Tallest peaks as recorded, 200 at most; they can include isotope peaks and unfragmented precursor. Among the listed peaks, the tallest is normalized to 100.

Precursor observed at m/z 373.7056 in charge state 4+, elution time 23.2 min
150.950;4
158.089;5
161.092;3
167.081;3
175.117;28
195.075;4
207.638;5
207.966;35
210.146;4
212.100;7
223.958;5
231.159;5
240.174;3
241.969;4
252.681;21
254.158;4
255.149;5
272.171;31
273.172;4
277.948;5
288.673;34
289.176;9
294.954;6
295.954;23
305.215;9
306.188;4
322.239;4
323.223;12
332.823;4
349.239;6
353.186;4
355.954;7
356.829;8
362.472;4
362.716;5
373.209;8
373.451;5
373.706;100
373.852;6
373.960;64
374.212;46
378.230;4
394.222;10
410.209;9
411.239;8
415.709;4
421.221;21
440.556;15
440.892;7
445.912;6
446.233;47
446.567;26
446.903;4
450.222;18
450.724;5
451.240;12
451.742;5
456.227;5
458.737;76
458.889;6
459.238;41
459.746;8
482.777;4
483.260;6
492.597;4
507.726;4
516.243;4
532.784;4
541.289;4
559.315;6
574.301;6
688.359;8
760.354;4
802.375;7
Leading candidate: (tmtpro)-RDPNNYRPR (prob. 0.99)
PTMs: a TMTpro tag on the N-terminus | Formula: C57[13C]7H103N21[15N]2O18 | Theoretical neutral mass: 1490.8027 Da | Share of listed intensity explained: 59% | Backbone bonds with an ion: 8 of 8 | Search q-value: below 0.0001
Identified fragments: 175.117: y1, 272.171: y2, 353.186: y5^2, 410.209: y6^2, 458.737: y7^2, 516.243: y8^2, 231.159: b1^2, 288.673: b2^2, 394.222: b4^2, 451.240: b5^2, 532.784: b6^2, 158.089: y1-NH3, 254.158: y2-H2O, 255.149: y2-NH3, 411.239: y3-NH3, 574.301: y4-NH3, 688.359: y5-NH3, 802.375: y6-NH3, 450.222: y7-NH3^2, 559.315: b2-NH3, 373.706: precursor^4, 212.100: internal PN, 273.172: y2+i, 289.176: b2^2+i, 373.960: precursor^4+i, 374.212: precursor^4+2i, 450.724: y7-NH3^2+i, 451.742: b5^2+i, 459.238: y7^2+i

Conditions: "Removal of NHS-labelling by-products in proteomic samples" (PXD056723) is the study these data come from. Organisms in this study: Homo sapiens and Bos taurus. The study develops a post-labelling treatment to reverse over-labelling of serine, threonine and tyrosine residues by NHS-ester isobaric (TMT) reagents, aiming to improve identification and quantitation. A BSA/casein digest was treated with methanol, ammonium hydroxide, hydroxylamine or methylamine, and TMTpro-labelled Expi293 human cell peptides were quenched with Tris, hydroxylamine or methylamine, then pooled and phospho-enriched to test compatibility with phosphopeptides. Recorded for this sample: strain: Expi293; material: cell line tryptic peptides; treatment: Tris quench. The digest was prepared with trypsin. These are HCD spectra acquired on Orbitrap Ascend.